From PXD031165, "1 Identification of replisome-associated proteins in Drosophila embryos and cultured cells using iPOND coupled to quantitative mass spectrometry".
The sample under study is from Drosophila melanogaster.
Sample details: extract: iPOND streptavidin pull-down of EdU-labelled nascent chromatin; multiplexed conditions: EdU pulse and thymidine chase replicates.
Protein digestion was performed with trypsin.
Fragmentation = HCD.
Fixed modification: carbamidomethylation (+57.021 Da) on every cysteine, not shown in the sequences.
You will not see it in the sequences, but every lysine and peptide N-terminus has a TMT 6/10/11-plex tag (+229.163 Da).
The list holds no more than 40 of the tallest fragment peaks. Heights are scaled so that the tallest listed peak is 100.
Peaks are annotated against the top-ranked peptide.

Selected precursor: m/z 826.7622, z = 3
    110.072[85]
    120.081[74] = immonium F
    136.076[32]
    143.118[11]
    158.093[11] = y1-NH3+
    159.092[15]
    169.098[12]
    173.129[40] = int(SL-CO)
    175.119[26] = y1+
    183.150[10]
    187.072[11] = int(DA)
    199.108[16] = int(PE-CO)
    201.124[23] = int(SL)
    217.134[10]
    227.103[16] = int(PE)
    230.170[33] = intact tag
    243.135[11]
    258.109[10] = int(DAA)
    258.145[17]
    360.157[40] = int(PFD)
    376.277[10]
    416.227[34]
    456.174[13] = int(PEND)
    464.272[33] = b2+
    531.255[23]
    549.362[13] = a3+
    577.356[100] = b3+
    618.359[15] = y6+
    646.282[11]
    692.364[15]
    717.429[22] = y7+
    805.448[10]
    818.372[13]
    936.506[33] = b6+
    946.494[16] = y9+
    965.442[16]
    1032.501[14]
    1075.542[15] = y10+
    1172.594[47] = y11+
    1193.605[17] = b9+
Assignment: SFLPFDAADIPENDVSLVSGR (confident, 99%)
PTMs: only the fixed ones | Calculated monoisotopic mass: 2477.2641 Da | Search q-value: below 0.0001 | Protein: 2-(3-amino-3-carboxypropyl)histidine synthase subunit 2 (Dph2, Q9VFE9) | Residues: 378-398 | Taxon: Drosophila melanogaster | Order taken from the database: S1-F2, P4-D6, A7-D9, N13-D14, S16-G20